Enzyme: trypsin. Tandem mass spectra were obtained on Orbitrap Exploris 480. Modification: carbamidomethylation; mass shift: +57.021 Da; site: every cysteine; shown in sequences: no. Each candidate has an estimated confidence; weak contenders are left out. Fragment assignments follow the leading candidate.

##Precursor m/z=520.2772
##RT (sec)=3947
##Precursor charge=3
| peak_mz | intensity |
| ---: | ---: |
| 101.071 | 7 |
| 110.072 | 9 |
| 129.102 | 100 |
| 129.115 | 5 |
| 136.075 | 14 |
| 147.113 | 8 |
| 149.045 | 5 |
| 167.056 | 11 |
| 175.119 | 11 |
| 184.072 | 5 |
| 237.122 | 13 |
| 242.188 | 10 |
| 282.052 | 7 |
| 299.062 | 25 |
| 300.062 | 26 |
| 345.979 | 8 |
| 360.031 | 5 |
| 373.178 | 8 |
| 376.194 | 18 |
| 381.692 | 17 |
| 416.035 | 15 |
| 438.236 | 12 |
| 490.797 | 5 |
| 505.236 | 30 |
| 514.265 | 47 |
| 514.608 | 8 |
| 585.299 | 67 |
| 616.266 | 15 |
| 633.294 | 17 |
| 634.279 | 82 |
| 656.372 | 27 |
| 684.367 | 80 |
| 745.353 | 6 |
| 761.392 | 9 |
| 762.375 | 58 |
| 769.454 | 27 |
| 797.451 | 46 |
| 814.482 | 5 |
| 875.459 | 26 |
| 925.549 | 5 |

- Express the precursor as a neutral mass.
  By the relation M = (m/z − 1.00728) × 3, M is 1557.810 Da.

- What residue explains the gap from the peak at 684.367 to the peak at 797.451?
  Observed difference: 113.084. Matching residue: leucine or isoleucine (L/I). Residue mass: 113.084.

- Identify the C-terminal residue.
  Arginine (R)

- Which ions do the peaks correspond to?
  175.12 y1, 376.19 y3, 505.24 y4, 634.28 y5, 762.38 y6, 381.69 y6^2+, 875.46 y7, 438.24 y7^2+, 514.27 b4, 585.30 b5, 684.37 b6, 797.45 b7, 925.55 b8, 616.27 y5-H2O, 745.35 y6-NH3, 373.18 y6-NH3^2+, 129.12 a1, 656.37 a6, 769.45 a7, 242.19 LK internal

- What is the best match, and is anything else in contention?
  RLEDAVLKQ[+0.9840]ESNR
Match probability: 99%
Competing matches: n/a

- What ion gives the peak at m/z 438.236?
  m/z: 438.236 | Ion: y7^2+ | Description: the last 7 residues (LKQESNR), charge 2+

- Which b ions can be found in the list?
  b4, b5, b6, b7 and b8.

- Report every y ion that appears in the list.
  y1, y3, y4, y5, y6 and y7.

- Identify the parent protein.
  Mitochondrial inner membrane m-AAA protease component YTA12 (YTA12, P40341), residues 106 to 118.